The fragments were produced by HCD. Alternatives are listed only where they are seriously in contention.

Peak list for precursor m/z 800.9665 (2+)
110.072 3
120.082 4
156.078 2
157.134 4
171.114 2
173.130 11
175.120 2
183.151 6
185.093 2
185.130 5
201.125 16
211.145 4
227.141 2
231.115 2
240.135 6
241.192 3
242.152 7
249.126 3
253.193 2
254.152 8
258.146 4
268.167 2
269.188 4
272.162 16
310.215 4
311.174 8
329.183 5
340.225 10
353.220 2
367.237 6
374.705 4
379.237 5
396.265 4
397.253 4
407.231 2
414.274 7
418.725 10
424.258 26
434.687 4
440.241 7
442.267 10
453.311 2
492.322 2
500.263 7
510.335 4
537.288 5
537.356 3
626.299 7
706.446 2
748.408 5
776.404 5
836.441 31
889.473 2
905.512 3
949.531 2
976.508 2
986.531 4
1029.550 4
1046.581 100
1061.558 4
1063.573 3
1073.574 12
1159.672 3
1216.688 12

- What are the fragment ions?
  y1 at 175.120; y4 at 440.241; y6 at 626.299; y8 at 836.441; y8^2 at 418.725; y9 at 949.531; y10 at 1046.581; y11 at 1159.672; y12 at 1216.688; b2 at 201.125; b3 at 272.162; b5 at 442.267; y10-NH3 at 1029.550; b3-H2O at 254.152; b4-H2O at 367.237; b5-H2O at 424.258; a2 at 173.130; a5 at 414.274; int. LA-CO at 157.134; int. LG at 171.114; int. LP-CO at 183.151; int. LA at 185.130; int. LP at 211.145; int. ALG at 242.152; int. GLP at 268.167; Imm-H at 110.072

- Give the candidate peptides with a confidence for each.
  SLALGLPLPLGEHAGR
Probability: 0.99

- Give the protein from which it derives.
  Enhancer of mRNA-decapping protein 3 (EDC3, Q96F86), residues 458 to 473.

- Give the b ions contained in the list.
  b2, b3 and b5.

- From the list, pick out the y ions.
  y1, y4, y6, y8, y9, y10, y11 and y12.